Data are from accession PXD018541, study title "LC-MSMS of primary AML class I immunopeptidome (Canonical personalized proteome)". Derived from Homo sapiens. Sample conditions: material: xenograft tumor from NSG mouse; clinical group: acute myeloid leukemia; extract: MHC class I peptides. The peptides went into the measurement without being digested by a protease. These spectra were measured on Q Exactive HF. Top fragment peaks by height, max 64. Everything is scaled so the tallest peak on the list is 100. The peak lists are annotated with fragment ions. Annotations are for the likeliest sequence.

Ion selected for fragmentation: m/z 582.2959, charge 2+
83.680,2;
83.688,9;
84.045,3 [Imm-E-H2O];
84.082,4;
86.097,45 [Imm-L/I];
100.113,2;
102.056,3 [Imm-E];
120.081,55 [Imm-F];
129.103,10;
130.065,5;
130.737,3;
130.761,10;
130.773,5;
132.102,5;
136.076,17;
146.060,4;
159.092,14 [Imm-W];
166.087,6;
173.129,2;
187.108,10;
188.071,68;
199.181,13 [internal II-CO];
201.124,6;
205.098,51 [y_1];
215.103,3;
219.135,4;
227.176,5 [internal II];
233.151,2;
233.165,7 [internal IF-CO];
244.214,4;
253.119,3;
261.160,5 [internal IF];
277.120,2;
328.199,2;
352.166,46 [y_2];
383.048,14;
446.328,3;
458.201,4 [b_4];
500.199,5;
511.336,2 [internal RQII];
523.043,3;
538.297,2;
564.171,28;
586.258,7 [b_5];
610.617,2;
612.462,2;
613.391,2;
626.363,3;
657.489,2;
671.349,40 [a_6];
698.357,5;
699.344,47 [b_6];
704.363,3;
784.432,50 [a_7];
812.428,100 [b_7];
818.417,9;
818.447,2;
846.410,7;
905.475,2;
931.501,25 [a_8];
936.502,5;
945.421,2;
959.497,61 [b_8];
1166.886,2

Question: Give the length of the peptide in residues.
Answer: Residue count: 9.

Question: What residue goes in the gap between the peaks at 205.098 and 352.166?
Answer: The two peaks differ by 147.068; this matches phenylalanine (F), residue mass 147.068.

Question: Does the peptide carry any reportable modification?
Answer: No, none.

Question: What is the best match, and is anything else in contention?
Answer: GEDRQIIFW
Certainty: very strong